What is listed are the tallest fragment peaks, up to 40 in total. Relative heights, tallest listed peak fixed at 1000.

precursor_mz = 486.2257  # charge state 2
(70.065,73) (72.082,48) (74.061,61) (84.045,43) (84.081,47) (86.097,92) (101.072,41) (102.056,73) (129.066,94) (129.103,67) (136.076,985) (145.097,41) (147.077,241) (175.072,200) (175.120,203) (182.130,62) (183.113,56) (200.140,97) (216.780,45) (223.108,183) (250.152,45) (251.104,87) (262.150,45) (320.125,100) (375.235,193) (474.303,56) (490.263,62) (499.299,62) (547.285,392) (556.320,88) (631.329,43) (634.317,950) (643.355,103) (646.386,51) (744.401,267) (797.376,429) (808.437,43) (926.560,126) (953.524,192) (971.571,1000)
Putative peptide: SSYSGDISR (0.99)
Molecular formula: C39H62N12O17; Theoretical neutral mass: 970.4356 Da; Precursor error: +1.3 ppm; Share of listed intensity explained: 59%; Protein match: Multidrug resistance-associated protein 1 (ABCC1, P33527); Organism: Homo sapiens; Measured neutral mass: 970.437 Da; Order taken from the database: none
Annotation:
* 86.097 = immonium L/I
* 136.076 = immonium Y
* 147.077 = a2+
* 175.072 = b2+
* 175.120 = y1+
* 223.108 = int SY-CO
* 251.104 = int SY
* 262.150 = y2+
* 320.125 = b3-H2O+
* 375.235 = y3+
* 490.263 = y4+
* 547.285 = y5+
* 634.317 = y6+
* 797.376 = y7+

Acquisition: Sample organism: Homo sapiens. Conditions of this sample: extract: MHC class I immunoprecipitated peptides. The experiment did not involve protease digestion of the sample. Instrument | orbitrap.